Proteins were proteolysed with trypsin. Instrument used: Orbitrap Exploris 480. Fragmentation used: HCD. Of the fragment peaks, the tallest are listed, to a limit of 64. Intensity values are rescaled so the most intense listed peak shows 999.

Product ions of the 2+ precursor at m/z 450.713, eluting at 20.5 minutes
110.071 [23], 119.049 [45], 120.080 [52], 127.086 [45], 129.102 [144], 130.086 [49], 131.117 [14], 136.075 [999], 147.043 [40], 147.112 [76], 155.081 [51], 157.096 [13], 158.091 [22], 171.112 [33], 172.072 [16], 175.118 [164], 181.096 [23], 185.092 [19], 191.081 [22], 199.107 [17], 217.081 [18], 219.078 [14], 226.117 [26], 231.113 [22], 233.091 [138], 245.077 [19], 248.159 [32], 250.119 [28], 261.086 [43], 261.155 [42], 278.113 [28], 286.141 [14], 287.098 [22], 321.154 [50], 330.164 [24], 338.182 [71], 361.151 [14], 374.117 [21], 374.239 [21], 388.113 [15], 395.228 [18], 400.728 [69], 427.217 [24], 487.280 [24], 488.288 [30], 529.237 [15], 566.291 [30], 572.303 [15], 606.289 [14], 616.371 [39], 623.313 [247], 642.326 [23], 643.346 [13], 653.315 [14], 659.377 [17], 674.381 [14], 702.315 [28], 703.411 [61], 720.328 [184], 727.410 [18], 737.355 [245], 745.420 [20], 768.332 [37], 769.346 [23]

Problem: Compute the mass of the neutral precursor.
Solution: With 1.00728 as the proton mass, (m/z − 1.00728) × 2 = 899.411 Da.

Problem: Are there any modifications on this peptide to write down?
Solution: No, nothing to report.

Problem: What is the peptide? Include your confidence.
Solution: YNGDLYR
Confidence: 98%

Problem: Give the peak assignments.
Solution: 175.12: y1; 338.18: y2; 566.29: y4; 623.31: y5; 737.36: y6; 278.11: b2; 158.09: y1-NH3; 321.15: y2-NH3; 606.29: y5-NH3; 720.33: y6-NH3; 261.09: b2-NH3; 250.12: a2; 172.07: int. NG; 286.14: int. GDL; 287.10: int. NGD; 136.08: immonium Y

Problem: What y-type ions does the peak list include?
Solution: y1, y2, y4, y5 and y6.

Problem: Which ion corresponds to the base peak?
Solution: Assignment for m/z 136.075: immonium Y, i.e. the immonium ion of tyrosine.

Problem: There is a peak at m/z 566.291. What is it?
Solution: That's y4 at m/z 566.291, in other words the last 4 residues (DLYR), charge 1+.

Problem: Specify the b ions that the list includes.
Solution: b2.